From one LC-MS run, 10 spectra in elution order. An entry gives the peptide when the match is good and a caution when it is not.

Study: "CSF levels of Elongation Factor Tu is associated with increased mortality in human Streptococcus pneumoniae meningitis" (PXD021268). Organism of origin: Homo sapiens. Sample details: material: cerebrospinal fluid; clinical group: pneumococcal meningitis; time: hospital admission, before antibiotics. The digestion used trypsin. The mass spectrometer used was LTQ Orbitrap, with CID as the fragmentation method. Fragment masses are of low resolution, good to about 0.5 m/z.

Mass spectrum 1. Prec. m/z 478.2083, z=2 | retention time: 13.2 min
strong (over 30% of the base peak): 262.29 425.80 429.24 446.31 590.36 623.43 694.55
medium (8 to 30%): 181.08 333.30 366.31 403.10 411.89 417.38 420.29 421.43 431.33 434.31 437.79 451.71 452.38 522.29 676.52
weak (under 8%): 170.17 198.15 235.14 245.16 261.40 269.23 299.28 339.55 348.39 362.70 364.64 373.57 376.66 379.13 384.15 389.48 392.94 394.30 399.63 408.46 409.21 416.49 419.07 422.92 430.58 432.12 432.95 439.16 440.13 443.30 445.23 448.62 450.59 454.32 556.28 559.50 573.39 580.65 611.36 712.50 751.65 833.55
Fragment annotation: 245.16 (b2-17) | 262.29 (b2) | 269.23 (y2) | 333.30 (b3) | 366.31 (y3) | 425.80 (b7^2) | 434.31 (b4) | 522.29 (y4) | 573.39 (b5-17) | 590.36 (b5) | 623.43 (y5) | 676.52 (y6-18) | 694.55 (y6) | 833.55 (b7-17)
Match: NM(+15.99)ATRPYS
Conf.: secure, 99%
Chemical formula: C39H62N12O14S; Theoretical neutral mass: 954.4229 Da; Precursor mass error: -21.8 ppm; Source protein: Ceruloplasmin (CP, P00450); Neutral mass: 954.402 Da; Termini: one end was not made by the enzyme

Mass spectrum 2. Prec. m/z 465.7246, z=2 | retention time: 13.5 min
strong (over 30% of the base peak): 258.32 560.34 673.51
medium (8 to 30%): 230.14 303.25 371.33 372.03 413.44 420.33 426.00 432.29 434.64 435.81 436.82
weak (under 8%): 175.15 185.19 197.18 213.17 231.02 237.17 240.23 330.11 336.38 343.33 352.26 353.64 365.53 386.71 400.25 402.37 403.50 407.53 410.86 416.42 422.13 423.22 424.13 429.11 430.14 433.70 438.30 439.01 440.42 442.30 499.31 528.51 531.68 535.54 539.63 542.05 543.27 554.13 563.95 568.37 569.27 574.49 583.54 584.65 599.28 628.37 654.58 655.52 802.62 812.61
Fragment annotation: 175.15 (y1) | 230.14 (a2) | 240.23 (b2-18) | 258.32 (b2) | 303.25 (y3) | 343.33 (a3) | 371.33 (b3) | 432.29 (y4) | 499.31 (b4) | 560.34 (y5) | 628.37 (b5) | 673.51 (y6)
Match: (+57.02)-AELQEGAR
Conf.: uncertain, 55%
Competing matches: AE(+57.02)LQEGAR [outside chance, 20%]; something else [outside chance, 25%]
Too few site-determining ions to place the modification firmly.
Neutral mass: 929.435 Da

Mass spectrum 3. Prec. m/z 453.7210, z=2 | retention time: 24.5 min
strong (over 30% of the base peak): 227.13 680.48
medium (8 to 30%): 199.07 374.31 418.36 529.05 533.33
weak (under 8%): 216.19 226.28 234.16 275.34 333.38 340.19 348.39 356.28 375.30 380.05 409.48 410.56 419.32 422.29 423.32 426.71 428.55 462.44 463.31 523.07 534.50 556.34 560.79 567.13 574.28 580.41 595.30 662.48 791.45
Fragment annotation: 199.07 (a2) | 227.13 (b2) | 333.38 (y2) | 356.28 (b3-18) | 374.31 (b3) | 375.30 (b3 M+1) | 462.44 (y3) | 463.31 (y3 M+1) | 533.33 (y4) | 534.50 (y4 M+1) | 574.28 (b5) | 680.48 (y5)
Match: LLM(+15.99)AEE(+57.02)K
Conf.: outside chance, 35%
Competing matches: LIM(+15.99)AEE(+57.02)K [outside chance, 35%]; something else [outside chance, 30%]
The I/L forms fit the peaks equally well.
Neutral mass: 905.427 Da

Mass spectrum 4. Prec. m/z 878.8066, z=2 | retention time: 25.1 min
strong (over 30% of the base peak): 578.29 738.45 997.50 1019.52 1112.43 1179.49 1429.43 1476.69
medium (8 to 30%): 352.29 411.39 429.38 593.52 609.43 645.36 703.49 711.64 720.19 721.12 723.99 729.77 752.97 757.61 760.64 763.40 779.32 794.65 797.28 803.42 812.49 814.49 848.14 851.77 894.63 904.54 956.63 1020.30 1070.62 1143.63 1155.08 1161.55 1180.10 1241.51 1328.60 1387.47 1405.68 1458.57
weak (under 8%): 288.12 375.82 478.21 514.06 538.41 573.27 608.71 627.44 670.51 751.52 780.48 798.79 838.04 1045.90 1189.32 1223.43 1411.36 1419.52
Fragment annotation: 352.29 (y3) | 411.39 (b4-18) | 429.38 (b4) | 578.29 (y5) | 627.44 (b6-18) | 645.36 (b6) | 738.45 (y6) | 904.54 (b9) | 997.50 (y9) | 1019.52 (b10) | 1112.43 (y10) | 1161.55 (b11-18) | 1179.49 (b11) | 1223.43 (y11-18) | 1241.51 (y11) | 1328.60 (y12) | 1405.68 (b13) | 1429.43 (y13) | 1476.69 (b14)
Match: EVVTSEDGSDC(+57.02)PEAM(+15.99)D
Conf.: secure, 99%
Chemical formula: C67H105N17O34S2; Theoretical neutral mass: 1755.6451 Da; Precursor mass error: -26.4 ppm; Source protein: Fibrinogen alpha chain (FGA, P02671); Neutral mass: 1755.599 Da; Termini: one end was not made by the enzyme

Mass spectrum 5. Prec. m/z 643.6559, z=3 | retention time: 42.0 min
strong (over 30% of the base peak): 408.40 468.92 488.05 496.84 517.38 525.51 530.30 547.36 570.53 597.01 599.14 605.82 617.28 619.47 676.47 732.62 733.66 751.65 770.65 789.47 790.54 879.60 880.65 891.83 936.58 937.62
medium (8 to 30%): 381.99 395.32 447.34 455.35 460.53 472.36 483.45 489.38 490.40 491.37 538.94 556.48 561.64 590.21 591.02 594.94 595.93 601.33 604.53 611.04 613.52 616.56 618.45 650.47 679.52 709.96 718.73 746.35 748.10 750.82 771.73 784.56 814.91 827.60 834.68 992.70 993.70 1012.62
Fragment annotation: 447.34 (b3) | 460.53 (b7-18^2) | 472.36 (y4-18) | 490.40 (y4) | 496.84 (y8^2) | 570.53 (y9^2) | 619.47 (y5) | 732.62 (y6) | 733.66 (y6 M+1) | 784.56 (b12^2) | 879.60 (y7) | 880.65 (y7 M+1) | 937.62 (b7) | 992.70 (y8)
Match: (+57.02)-FNKPFVFLM(+15.99)IEQNTK
Conf.: uncertain, 55%
Competing matches: FNK(+57.02)PFVFLM(+15.99)IEQNTK [outside chance, 15%]; something else [outside chance, 30%]
Too few site-determining ions to place the modification firmly.
Neutral mass: 1927.946 Da

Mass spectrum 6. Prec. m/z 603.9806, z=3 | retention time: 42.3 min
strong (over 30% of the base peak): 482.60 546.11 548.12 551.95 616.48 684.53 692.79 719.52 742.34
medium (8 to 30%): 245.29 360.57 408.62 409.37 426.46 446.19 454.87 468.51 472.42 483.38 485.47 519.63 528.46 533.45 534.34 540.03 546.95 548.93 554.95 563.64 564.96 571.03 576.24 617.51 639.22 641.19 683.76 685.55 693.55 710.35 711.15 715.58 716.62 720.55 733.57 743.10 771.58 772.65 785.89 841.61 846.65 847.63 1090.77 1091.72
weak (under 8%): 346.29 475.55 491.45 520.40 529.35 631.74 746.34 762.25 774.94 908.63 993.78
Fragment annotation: 360.57 (b6^2) | 482.60 (b8^2) | 533.45 (b5) | 534.34 (b5 M+1) | 546.11 (y9^2) | 548.12 (b9^2) | 616.48 (y5) | 639.22 (y10^2) | 641.19 (b11^2) | 715.58 (y6) | 716.62 (y6 M+1) | 719.52 (b6) | 846.65 (y7) | 993.78 (y8) | 1090.77 (y9)
Match: ARPHAWPFMVSLQLR via the M+1 peak
Conf.: probable, 85%
Competing matches: something else [outside chance, 15%]
Chemical formula: C84H129N25O18S; Theoretical neutral mass: 1807.9668 Da; Source protein: Neutrophil elastase (ELANE, P08246); Neutral mass: 1808.920 Da (M+1 peak)

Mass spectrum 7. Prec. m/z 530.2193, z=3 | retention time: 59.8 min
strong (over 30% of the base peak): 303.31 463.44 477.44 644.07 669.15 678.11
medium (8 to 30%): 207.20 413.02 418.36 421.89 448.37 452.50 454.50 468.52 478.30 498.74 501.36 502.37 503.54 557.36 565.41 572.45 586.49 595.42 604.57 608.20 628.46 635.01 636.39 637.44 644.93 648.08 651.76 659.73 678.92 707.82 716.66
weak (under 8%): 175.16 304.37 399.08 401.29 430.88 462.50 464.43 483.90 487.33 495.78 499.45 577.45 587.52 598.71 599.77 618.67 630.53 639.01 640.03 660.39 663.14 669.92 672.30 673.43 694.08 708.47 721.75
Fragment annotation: 175.16 (y1) | 207.20 (a2) | 303.31 (y3) | 401.29 (y4-17) | 418.36 (y4) | 430.88 (y8^2) | 468.52 (b8-18^2) | 477.44 (b8^2) | 487.33 (y9^2) | 565.41 (y5) | 586.49 (b10^2) | 604.57 (y11^2) | 635.01 (b11-18^2) | 636.39 (y6) | 637.44 (y6 M+1) | 644.07 (b11^2) | 678.11 (y12^2) | 707.82 (b13^2)
Match: SFFSFLGEAFDGAR + a potassium ion in place of a proton (+37.956 Da) (site open)
Conf.: probable, 90%
Neutral mass: 1587.636 Da

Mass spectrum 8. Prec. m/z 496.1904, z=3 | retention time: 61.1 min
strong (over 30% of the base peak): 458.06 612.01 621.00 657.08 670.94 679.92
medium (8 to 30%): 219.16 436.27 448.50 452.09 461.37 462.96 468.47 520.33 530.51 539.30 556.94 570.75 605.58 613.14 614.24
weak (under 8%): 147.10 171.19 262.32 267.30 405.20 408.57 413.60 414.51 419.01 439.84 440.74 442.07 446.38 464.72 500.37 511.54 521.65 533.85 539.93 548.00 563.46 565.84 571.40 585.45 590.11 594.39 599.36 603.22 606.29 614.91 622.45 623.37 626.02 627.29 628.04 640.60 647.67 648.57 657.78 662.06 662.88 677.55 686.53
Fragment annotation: 147.10 (y1) | 219.16 (a2) | 448.50 (y4) | 462.96 (b7^2) | 520.33 (b8^2) | 539.30 (y9^2) | 614.24 (b10^2) | 621.00 (y10^2) | 670.94 (b11^2)
Match: DMYSFLEDMGLK with a calcium ion in place of two protons (+37.947 Da); the site is not settled
Conf.: probable, 90%
Source protein: Alpha-2-macroglobulin (A2M, P01023); Neutral mass: 1485.549 Da

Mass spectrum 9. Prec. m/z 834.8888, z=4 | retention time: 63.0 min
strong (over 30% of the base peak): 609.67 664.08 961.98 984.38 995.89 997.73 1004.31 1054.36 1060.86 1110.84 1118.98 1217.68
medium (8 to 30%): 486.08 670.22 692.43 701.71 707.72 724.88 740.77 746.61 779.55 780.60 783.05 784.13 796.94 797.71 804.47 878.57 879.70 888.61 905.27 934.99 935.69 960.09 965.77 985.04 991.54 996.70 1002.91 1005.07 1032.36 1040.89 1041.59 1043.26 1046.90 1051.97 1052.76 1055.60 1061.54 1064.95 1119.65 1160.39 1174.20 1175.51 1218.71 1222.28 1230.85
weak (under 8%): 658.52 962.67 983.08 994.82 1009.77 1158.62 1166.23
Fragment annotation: 878.57 (y7) | 935.69 (y15^2) | 984.38 (y16^2) | 991.54 (y8) | 994.82 (b18-18^2) | 1004.31 (b18^2) | 1040.89 (y17^2) | 1060.86 (b19^2) | 1118.98 (y19^2) | 1158.62 (b11) | 1166.23 (y20-18^2) | 1217.68 (y10) | 1218.71 (y10 M+1)
Match: QDSLSSQNQLGVLPLSWDIPELVNM(+15.99)GQWK with a potassium ion in place of a proton (+37.956 Da) (unlocalised)
Conf.: uncertain, 40%
Competing matches: something else [uncertain, 60%]
Neutral mass: 3335.526 Da

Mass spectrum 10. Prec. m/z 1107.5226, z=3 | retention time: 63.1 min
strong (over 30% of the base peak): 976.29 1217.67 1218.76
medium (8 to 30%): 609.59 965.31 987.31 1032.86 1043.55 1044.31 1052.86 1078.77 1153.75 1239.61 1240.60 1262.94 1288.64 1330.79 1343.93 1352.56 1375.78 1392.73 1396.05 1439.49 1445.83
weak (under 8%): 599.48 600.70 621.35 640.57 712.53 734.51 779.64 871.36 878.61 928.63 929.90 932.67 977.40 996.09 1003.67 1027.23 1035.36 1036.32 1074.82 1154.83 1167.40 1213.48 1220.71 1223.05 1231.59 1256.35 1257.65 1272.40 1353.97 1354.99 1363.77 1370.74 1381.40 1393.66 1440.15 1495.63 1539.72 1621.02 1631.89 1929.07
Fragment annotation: 609.59 (y10^2) | 878.61 (y7) | 976.29 (y16^2) | 987.31 (b18-18^2) | 996.09 (b18^2) | 1032.86 (y17^2) | 1043.55 (b19-18^2) | 1052.86 (b19^2) | 1167.40 (y20^2) | 1217.67 (y10) | 1218.76 (y10 M+1) | 1239.61 (b12-18) | 1257.65 (b12) | 1262.94 (b23-18^2) | 1288.64 (y22^2) | 1330.79 (y11) | 1352.56 (y23^2 or b13-18) | 1370.74 (b13) | 1396.05 (y24^2) | 1439.49 (y25^2) | 1495.63 (y26^2)
Match: QDSLSSQNQLGVLPLSWDIPELVNM(+15.99)GQWK plus a sodium ion in place of a proton (+21.982 Da), site not determined
Conf.: probable, 90%
Source protein: Complement C3 (C3, P01024); Neutral mass: 3319.546 Da